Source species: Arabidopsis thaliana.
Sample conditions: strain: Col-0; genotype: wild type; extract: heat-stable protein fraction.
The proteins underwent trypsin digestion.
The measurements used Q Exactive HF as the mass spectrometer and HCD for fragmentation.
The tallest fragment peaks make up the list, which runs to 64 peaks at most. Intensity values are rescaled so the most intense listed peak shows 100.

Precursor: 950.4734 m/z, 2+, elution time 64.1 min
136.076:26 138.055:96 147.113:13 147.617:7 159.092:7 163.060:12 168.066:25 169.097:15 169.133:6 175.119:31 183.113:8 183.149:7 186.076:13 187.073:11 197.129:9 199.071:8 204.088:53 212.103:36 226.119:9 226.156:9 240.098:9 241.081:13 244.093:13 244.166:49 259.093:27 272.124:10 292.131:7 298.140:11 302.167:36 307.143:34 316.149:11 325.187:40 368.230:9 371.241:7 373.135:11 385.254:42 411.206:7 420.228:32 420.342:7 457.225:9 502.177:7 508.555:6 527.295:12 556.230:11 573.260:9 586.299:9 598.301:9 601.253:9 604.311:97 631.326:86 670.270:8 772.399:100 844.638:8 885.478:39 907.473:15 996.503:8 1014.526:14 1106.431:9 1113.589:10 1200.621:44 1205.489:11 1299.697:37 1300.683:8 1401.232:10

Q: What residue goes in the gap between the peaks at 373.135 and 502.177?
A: The spacing of 129.042 matches glutamate (E), whose residue mass is 129.043.

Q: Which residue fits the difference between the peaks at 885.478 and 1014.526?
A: The residue matching the gap of 129.048 is glutamate (E), residue mass 129.043.

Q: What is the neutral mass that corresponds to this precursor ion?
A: 1898.932 Da, from (m/z − 1.00728) × 2.

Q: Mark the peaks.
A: [(147.113, "y1"), (420.228, "y3"), (604.311, "y5"), (772.399, "y7"), (885.478, "y8"), (1014.526, "y9"), (1113.589, "y10"), (1200.621, "y11"), (1299.697, "y12"), (244.093, "b3"), (373.135, "b4"), (502.177, "b5"), (601.253, "b6"), (586.299, "y5-H2O"), (272.124, "internal-PSS"), (298.140, "internal-SVE-H2O"), (316.149, "internal-SVE"), (159.092, "imm. W")]

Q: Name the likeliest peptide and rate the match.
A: GGEEEVVSVELPAPSSWK
Chance of being right: 0.99

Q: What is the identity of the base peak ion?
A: At m/z 772.399 the ion is y7, which denotes the last 7 residues (PAPSSWK), charge 1+.

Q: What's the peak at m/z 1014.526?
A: Peak at m/z 1014.526, assigned y9: the last 9 residues (ELPAPSSWK), charge 1+.